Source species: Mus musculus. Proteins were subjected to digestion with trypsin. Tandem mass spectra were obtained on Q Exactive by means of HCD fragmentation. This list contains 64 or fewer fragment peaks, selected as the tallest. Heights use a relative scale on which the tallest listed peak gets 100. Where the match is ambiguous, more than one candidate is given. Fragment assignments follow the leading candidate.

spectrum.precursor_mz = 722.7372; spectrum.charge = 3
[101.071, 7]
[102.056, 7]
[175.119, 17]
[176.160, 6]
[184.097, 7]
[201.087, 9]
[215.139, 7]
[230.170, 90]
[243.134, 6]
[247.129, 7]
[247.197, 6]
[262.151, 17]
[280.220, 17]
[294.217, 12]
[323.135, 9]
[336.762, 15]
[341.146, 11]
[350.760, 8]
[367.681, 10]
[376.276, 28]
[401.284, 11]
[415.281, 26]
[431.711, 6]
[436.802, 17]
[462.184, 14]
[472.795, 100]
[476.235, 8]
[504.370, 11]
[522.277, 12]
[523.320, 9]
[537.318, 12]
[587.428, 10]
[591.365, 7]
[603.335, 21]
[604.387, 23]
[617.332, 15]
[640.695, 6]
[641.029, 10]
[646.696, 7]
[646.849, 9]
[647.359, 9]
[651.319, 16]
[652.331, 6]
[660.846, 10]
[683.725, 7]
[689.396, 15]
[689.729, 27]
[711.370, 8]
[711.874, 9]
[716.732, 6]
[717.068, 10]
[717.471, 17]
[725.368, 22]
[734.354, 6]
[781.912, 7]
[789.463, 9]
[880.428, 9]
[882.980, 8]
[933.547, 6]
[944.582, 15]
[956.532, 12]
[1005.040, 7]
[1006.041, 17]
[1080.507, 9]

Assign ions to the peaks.
376.276  y1+ +K[TMT6plex]
604.387  y2+ +K[Succinyl]
717.471  y3+ +L
933.547  y5+ +SE
587.428  b1+ +[TMT6plex]-K[TMT6plex]
294.217  b1++
350.760  b2++ +L
415.281  b3++ +E
944.582  b4+ +D
472.795  b4++
537.318  b5++ +E
617.332  b6++ +C[Carbamidomethyl]
660.846  b7++ +S
725.368  b8++ +E
781.912  b9++ +L
652.331  b7-NH3++
716.732  precursor-H2O+++
717.068  precursor-NH3+++
102.056  immonium E
230.170  tag ion

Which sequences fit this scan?
1. [TMT6plex]-K[TMT6plex]LEDEC[Carbamidomethyl]SELK[Succinyl]K[TMT6plex], 90%

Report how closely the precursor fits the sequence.
+1.8 ppm, based on a calculated m/z of 722.7359.